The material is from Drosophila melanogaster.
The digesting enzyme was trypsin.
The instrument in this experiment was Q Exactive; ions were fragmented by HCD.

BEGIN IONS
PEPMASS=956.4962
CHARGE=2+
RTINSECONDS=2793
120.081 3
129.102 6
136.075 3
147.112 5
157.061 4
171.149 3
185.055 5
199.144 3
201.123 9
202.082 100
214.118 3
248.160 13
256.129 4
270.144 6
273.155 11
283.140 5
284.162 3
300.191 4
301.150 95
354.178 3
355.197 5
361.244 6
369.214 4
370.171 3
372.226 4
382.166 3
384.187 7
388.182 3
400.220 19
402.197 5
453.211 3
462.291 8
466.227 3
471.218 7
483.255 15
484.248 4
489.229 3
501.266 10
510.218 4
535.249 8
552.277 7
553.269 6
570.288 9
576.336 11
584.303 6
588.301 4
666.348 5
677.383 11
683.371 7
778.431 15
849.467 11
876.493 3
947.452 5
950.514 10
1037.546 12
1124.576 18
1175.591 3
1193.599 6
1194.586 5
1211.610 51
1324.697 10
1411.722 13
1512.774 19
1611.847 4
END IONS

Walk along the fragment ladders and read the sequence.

The precursor, m/z 956.4962 with charge state 2+, has neutral mass 1910.978 Da.

y-ion series, C-terminus onward, starting at 19.018 (water plus a proton):
y1 147.112: +128.094 = K
y2 248.160: +101.048 = T
y3 361.244: +113.084 = L/I
y4 462.291: +101.047 = T
y5 576.336: +114.045 = N
y6 677.383: +101.047 = T
y7 778.431: +101.048 = T
y8 849.467: +71.036 = A
y9 950.514: +101.047 = T
y10 1037.546: +87.032 = S
y11 1124.576: +87.030 = S
y12 1211.610: +87.034 = S
y13 1324.697: +113.087 = L/I
y14 1411.722: +87.025 = S
y15 1512.774: +101.052 = T
y16 1611.847: +99.073 = V
Last y -> MH+ (whole peptide): 300.14 = perhaps H + Y, or N + W (order unknown)

With a proton (1.007) as the starting point, the b ladder from the N-terminus reads:
b2 202.082: +201.075 = perhaps N + S (order unknown)
b3 301.150: +99.068 = V
b4 400.220: +99.070 = V
b5 501.266: +101.046 = T
b6 588.301: +87.035 = S

What the steps support is {201.075}VVTSLSSSTATTNTLTK; they leave the rest open. L = Leu or Ile.

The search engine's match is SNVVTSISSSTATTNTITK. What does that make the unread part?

The gap of 201.075 is SN, calculated 201.075.
Whole peptide: calculated 1910.980 Da, measured 1910.978.

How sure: high
Labelled peaks: y1 +K 147.112, y2 +T 248.160, y3 +I 361.244, y4 +T 462.291, y5 +N 576.336, y6 +T 677.383, y7 +T 778.431, y8 +A 849.467, y9 +T 950.514, y10 +S 1037.546, y11 +S 1124.576, y12 +S 1211.610, y13 +I 1324.697, y14 +S 1411.722, y15 +T 1512.774, y16 +V 1611.847, b2 +SN 202.082, b3 +V 301.150, b4 +V 400.220, b5 +T 501.266, b6 +S 588.301, y1-H2O 129.102, y12-H2O 1193.599, y12-NH3 1194.586, b2-NH3 185.055, b3-H2O 283.140, b5-H2O 483.255, b6-H2O 570.288, b7-H2O 683.371, a3 273.155, a4 372.226, internal VV-CO 171.149, internal VV 199.144, internal VT 201.123, internal NV 214.118, internal VVT 300.191, internal ATTN 388.182